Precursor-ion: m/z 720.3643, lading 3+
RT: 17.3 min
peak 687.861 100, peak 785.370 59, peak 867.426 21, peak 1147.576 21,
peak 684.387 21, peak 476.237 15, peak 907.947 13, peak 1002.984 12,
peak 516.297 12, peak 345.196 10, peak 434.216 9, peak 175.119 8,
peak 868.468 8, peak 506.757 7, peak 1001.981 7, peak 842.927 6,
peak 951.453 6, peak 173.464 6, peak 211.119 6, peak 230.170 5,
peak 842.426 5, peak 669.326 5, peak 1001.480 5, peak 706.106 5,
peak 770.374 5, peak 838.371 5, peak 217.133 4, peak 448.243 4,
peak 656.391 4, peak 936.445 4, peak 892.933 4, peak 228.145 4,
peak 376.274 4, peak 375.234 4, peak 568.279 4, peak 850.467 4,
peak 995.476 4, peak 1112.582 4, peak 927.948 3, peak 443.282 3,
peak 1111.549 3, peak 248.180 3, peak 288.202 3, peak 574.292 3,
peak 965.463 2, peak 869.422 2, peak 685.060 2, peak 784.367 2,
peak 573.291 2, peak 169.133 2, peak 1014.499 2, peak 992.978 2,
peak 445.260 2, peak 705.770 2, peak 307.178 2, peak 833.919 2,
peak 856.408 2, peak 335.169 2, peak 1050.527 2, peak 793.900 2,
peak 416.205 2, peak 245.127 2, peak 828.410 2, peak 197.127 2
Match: (tmt)-DMPPDARPVLSSC(cam)ESIR
ID confidence: very high, 99%
Modifications: a TMT 6/10/11-plex tag on the N-terminus and carbamidomethylation on C13; Intensity explained: 63%; Bond coverage: 13 of 16; Source protein: N-acetyltransferase-like protein (CTHT_0036120, G0S7A1); Position in protein: 103-119; Taxon: Chaetomium thermophilum; Neutral mass: 2158.071 Da
Fragment annotation: 169.133 [int(PV-CO)], 175.119 [y1+], 197.127 [int(PV)], 228.145 [int(AR)], 230.170 [cleaved tag], 288.202 [y2+], 345.196 [b1+], 375.234 [y3+], 448.243 [a2+], 476.237 [b2+], 506.757 [b7++], 573.291 [b3+], 574.292 [y10++], 687.861 [y12++], 785.370 [b5+], 793.900 [y14++], 828.410 [b13++], 833.919 [y15-NH3++], 838.371 [y7+], 842.426 [y15++], 842.927 [y15++ iso1], 856.408 [b6+], 892.933 [b14++], 907.947 [y16++], 936.445 [b15++], 951.453 [y8+], 992.978 [b16++], 995.476 [b7-NH3+], 1050.527 [y9+], 1147.576 [y10+]

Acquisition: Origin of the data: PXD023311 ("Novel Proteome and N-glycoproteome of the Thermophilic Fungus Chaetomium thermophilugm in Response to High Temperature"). Derived from Thermochaetoides thermophila. The peptides result from digestion with trypsin. Note that the data were acquired on Q Exactive Plus with HCD fragmentation.